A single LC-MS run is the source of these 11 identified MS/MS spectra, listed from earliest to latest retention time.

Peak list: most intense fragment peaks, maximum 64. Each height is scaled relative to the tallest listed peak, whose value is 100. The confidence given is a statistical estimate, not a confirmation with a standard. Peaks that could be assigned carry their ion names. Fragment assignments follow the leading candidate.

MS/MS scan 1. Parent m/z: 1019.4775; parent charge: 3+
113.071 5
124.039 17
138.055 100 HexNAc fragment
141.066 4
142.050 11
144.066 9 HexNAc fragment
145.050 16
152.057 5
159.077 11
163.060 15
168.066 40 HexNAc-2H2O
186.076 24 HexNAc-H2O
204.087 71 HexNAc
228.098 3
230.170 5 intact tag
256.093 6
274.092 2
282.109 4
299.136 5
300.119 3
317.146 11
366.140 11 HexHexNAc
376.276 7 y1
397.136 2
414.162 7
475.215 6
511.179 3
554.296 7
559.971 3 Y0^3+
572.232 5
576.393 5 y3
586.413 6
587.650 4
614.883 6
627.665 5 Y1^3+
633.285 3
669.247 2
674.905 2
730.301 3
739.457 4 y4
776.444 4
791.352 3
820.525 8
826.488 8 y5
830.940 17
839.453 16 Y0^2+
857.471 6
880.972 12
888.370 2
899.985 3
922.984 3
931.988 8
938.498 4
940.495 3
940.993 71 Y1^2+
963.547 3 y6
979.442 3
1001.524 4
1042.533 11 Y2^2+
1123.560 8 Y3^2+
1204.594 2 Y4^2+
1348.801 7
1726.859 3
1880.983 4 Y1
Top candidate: [+229.1629]-ENQNHSYSLK[+229.1629] plus an N-glycan near 1379 Da; its composition is open
Estimated confidence: fairly confident
Not ruled out: none in contention

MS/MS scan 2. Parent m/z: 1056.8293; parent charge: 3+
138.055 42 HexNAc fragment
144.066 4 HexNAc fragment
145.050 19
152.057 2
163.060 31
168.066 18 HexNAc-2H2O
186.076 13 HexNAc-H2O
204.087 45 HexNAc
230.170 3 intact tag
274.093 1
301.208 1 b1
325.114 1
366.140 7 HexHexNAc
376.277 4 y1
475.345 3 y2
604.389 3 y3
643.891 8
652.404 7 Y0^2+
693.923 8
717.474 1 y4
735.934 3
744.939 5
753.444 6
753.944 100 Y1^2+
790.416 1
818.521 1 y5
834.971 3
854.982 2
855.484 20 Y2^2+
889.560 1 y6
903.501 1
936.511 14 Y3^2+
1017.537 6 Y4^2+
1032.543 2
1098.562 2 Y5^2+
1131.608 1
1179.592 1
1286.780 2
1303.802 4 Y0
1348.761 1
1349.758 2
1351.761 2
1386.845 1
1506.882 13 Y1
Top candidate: [+229.1629]-ANATIEVK[+229.1629] with an N-glycan of about 1865 Da, composition not settled
Estimated confidence: fairly confident
Not ruled out: none in contention

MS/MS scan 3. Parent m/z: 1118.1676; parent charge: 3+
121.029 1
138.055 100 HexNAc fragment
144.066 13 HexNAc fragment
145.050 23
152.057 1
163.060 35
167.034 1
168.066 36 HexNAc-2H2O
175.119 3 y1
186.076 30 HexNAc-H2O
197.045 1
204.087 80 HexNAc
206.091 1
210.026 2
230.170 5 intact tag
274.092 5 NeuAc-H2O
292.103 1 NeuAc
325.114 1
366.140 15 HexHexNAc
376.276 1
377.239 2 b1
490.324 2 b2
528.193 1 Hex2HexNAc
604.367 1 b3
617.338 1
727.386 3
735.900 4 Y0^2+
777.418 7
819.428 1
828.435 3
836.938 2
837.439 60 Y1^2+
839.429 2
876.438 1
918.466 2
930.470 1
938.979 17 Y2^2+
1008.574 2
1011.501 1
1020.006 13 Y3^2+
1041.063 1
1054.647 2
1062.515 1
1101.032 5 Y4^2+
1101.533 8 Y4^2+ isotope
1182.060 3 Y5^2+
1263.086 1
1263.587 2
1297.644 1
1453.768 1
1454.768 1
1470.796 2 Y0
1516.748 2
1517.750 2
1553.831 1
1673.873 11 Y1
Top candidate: [+229.1629]-FINYNQTVSR with an N-glycan of about 1882 Da, composition not settled
Estimated confidence: fairly confident
Not ruled out: none in contention

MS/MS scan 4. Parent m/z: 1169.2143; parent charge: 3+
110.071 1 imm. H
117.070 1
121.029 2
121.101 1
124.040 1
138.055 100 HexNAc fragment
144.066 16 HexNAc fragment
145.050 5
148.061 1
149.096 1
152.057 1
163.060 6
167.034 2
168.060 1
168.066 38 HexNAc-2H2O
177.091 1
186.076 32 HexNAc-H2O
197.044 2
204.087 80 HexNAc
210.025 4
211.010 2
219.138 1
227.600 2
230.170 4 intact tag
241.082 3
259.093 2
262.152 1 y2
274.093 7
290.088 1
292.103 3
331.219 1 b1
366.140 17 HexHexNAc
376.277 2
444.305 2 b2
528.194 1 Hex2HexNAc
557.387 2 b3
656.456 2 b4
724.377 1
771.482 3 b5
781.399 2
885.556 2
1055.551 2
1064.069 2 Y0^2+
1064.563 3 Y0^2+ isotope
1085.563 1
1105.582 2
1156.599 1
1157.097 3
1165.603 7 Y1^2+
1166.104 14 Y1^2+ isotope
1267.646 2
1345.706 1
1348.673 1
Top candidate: [+229.1629]-TILVDNNTWNNTHISR plus an N-glycan near 1379 Da; its composition is open
Estimated confidence: fairly confident
Not ruled out: none in contention

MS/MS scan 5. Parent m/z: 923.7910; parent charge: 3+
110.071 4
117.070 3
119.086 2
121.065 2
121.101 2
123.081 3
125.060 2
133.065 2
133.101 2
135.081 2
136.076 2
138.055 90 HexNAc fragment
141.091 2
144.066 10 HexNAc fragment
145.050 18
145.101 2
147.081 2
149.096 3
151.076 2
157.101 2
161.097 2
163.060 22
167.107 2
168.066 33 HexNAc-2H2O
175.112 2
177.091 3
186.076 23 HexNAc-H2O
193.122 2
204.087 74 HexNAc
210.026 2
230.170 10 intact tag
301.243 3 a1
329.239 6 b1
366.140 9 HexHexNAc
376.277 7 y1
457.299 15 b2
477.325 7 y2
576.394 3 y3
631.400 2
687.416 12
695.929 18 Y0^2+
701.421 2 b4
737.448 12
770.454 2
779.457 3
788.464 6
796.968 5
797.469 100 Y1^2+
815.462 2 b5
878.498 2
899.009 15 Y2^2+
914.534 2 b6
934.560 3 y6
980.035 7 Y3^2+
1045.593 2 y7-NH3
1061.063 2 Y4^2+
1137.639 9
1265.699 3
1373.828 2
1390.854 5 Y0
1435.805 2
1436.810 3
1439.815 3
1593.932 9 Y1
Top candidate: [+229.1629]-VQPFNVTK[+229.1629] with an N-glycan of about 1379 Da, composition not settled
Estimated confidence: fairly confident
Not ruled out: none in contention

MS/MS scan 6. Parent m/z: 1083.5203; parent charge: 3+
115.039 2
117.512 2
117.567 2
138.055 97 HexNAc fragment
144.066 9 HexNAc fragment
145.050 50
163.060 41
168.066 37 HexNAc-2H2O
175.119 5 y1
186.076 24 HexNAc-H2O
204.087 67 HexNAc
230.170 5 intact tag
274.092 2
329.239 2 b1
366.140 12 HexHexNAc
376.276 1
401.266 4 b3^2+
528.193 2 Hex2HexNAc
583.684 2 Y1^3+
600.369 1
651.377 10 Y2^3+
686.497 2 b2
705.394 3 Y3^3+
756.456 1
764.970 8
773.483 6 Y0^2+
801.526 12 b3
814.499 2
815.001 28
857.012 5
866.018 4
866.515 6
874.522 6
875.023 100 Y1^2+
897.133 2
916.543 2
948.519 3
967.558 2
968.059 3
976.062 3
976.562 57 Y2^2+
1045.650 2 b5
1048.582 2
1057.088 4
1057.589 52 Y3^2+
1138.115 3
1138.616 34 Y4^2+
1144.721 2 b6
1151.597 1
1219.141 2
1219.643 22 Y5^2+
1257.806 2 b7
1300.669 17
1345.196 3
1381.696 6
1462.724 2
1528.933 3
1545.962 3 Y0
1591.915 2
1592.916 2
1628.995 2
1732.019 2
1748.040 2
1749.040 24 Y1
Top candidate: [+229.1629]-VK[+229.1629]DLMVIN[+1702.5813]R
Estimated confidence: fairly confident
Not ruled out: none in contention
Theoretical neutral mass: 3247.5292 Da
Bond coverage: 7 of 8
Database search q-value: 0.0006

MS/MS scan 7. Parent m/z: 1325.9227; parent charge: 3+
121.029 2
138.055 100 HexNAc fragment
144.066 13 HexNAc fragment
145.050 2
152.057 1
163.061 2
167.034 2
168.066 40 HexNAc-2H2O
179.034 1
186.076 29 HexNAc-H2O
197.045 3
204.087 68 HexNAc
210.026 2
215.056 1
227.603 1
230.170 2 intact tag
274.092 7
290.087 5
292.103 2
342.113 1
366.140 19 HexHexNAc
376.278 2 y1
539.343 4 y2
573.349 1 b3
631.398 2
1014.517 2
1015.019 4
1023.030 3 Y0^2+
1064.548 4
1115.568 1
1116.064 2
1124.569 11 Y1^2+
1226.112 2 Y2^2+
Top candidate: [+229.1629]-LTEFTHNSTMDYK[+229.1629], glycosylated (about 1931 Da of glycan, composition uncertain)
Estimated confidence: fairly confident
Not ruled out: none in contention

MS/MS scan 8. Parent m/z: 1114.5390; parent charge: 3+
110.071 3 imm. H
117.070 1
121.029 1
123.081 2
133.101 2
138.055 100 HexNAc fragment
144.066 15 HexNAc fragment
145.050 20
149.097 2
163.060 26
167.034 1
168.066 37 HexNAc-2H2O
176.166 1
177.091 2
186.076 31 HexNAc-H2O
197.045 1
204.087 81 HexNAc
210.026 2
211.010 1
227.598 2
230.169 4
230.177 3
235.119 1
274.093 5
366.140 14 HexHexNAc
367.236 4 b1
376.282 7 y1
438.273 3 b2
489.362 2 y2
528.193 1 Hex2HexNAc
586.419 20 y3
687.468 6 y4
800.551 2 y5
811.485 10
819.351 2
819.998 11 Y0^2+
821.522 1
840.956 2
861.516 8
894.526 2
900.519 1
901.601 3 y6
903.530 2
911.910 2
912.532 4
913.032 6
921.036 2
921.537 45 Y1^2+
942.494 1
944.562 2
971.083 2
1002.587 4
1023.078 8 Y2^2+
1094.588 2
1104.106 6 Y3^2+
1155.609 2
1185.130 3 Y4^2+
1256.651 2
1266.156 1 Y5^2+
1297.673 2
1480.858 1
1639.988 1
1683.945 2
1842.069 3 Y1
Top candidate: [+229.1629]-HANWTLTPLK[+229.1629] carrying about 1703 Da of N-glycan of unsettled composition
Estimated confidence: fairly confident
Not ruled out: none in contention

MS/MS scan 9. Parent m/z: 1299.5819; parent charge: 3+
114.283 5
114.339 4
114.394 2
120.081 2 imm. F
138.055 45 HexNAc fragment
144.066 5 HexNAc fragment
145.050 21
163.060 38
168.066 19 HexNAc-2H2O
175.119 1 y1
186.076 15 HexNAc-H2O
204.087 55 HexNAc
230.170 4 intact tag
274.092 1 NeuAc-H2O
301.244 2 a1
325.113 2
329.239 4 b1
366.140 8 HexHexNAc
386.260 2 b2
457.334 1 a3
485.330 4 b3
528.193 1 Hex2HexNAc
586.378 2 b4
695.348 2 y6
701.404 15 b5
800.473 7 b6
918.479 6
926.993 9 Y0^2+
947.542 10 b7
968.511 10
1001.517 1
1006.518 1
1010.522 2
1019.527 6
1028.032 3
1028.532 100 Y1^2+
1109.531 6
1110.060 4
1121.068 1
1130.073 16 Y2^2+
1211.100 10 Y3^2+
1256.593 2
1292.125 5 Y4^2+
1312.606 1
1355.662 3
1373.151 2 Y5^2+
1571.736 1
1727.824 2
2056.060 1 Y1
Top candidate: [+229.1629]-VGVTDVFPNGTQFSR carrying about 2044 Da of N-glycan of unsettled composition
Estimated confidence: fairly confident
Not ruled out: none in contention

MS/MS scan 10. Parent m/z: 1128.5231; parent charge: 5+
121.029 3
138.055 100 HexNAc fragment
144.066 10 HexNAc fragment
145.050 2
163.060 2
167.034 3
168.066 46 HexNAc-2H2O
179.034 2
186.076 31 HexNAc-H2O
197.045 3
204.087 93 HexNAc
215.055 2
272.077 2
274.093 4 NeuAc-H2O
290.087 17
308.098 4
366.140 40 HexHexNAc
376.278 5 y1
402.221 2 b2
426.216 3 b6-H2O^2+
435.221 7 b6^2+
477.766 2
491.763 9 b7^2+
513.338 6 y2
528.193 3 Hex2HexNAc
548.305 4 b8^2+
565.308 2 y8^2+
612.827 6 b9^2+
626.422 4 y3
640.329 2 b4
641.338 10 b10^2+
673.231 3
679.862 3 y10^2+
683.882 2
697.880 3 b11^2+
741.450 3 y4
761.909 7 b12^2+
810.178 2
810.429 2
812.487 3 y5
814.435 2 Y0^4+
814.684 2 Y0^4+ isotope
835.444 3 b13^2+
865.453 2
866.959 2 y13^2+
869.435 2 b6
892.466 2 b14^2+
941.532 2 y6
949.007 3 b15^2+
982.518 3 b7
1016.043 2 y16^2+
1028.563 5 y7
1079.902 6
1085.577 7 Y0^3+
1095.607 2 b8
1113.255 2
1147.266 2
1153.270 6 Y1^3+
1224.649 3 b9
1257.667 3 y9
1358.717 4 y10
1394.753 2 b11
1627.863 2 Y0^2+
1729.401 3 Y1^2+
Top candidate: [+229.1629]-GDTHTQILEGLQFNLTQTSEADIHK[+229.1629] plus an N-glycan near 2384 Da; its composition is open
Estimated confidence: fairly confident
Not ruled out: none in contention

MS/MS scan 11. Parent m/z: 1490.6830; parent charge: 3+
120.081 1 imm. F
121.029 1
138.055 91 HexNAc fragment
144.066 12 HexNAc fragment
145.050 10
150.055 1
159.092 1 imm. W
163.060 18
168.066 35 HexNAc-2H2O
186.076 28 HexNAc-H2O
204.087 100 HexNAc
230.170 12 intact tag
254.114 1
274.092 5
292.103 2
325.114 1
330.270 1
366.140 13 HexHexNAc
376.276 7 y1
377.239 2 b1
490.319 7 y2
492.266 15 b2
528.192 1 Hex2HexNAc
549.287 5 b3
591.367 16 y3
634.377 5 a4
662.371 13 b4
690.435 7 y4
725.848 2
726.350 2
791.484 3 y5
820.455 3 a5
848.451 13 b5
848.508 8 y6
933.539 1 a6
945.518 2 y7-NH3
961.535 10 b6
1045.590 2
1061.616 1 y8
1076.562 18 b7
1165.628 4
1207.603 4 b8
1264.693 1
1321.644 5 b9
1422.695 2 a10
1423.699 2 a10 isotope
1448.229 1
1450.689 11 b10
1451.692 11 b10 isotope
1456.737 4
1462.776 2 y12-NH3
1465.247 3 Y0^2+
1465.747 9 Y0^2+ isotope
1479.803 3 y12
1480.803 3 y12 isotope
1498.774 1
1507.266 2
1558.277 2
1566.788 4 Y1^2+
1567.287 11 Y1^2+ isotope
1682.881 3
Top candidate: [+229.1629]-FDGLWIDMNEPSSFVNGTVTNK[+229.1629], glycosylated (about 1541 Da of glycan, composition uncertain)
Estimated confidence: fairly confident
Not ruled out: none in contention

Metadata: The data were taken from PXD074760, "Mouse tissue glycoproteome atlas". This sample is of Mus musculus origin. RIPA lysis, acetone precipitation, reduction/alkylation, trypsin digestion, TMT11plex labelling per tissue (5 male, 5 female, pooled reference), ZIC-HILIC glycopeptide enrichment; nanoLC on Aurora column, Orbitrap Exploris 240, positive DDA, stepped HCD for glycopeptides. Conditions of this sample: strain: C57BL/6N; material: small intestine; extract: glycopeptide enriched (ZIC-HILIC); sex: 5 male and 5 female mice plus pooled reference in one TMT set. Enzymatic digestion was performed using trypsin. These are HCD spectra acquired on Orbitrap Exploris 240.